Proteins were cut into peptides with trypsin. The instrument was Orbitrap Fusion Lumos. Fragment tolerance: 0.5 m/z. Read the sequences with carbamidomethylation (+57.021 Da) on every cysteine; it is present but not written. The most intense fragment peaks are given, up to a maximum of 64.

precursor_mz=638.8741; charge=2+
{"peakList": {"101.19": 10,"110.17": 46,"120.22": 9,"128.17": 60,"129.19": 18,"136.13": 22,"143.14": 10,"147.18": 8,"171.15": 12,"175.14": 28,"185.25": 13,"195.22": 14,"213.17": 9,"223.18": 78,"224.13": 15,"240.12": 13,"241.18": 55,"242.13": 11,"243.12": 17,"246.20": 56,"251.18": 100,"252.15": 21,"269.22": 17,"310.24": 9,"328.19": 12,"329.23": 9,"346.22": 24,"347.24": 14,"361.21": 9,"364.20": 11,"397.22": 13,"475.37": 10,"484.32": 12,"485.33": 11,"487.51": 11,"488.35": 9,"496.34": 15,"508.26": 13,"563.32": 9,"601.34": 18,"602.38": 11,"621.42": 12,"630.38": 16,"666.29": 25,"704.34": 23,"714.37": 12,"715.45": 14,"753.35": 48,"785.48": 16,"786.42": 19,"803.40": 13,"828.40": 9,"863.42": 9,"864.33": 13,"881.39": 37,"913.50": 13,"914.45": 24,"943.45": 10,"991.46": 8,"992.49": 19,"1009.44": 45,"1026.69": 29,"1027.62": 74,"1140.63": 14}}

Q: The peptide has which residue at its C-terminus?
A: Arginine (R)

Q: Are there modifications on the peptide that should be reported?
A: No, there is none to report.

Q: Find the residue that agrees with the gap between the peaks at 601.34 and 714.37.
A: The spacing comes out at 113.03. That corresponds to leucine or isoleucine (L/I), residue mass 113.08.

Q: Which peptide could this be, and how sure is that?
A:
* HLLQALPETVR (confident, 99%)

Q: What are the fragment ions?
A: y1 = 175.14 | a2 = 223.18 | b2 = 251.18 | b3-H2O = 346.22 | b3 = 364.20 | b4-NH3 = 475.37 | b5 = 563.32 | y5 = 601.34 | y6 = 714.37 | y7 = 785.48 | y8 = 913.50 | y9 = 1026.69

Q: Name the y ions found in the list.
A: y1, y5, y6, y7, y8 and y9.

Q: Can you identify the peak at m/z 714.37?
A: The ion observed at m/z 714.37 is y6. It represents the last 6 residues (LPETVR), charge 1+.